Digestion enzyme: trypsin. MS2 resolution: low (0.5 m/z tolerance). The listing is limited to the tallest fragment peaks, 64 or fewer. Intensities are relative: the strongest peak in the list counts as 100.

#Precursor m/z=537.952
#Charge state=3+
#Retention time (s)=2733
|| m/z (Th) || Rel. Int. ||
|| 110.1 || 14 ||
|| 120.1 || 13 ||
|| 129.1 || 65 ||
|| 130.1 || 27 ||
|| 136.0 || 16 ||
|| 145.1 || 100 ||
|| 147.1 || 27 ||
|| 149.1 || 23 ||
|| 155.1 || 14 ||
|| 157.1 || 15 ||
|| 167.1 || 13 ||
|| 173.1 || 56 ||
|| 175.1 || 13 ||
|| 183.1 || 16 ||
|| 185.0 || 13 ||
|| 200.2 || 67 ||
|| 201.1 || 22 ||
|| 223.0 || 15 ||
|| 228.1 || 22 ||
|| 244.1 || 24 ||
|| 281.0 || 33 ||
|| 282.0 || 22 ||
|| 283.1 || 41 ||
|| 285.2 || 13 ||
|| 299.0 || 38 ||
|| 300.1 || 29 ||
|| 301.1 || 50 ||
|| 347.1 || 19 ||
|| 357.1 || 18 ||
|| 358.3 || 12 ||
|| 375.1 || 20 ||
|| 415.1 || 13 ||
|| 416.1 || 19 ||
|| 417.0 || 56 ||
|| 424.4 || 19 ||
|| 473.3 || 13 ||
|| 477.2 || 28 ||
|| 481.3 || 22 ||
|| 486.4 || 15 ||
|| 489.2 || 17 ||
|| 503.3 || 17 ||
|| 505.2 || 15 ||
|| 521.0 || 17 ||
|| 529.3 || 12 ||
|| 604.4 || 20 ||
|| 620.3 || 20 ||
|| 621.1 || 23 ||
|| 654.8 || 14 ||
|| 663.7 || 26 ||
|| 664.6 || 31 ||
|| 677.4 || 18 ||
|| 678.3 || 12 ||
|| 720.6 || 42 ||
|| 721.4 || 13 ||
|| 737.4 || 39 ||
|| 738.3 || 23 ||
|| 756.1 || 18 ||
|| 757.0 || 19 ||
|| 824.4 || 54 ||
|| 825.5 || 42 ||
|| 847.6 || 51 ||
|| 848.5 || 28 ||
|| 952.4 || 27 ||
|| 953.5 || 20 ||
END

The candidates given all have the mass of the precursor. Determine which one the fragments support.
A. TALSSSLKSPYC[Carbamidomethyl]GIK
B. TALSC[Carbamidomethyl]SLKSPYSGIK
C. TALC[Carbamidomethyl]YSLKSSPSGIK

The answer is A.

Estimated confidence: firm, 99%
Peak labels:
- 129.1: y1-H2O
- 136.0: immonium Y
- 145.1: a2
- 147.1: y1
- 155.1: b2-H2O
- 173.1: b2
- 477.2: y4
- 620.3: y11^2+
- 663.7: y12^2+
- 720.6: y13^2+
- 737.4: y6
- 738.3: y6 iso1
- 756.1: y14^2+
- 824.4: y7
- 952.4: y8
- 953.5: y8 iso1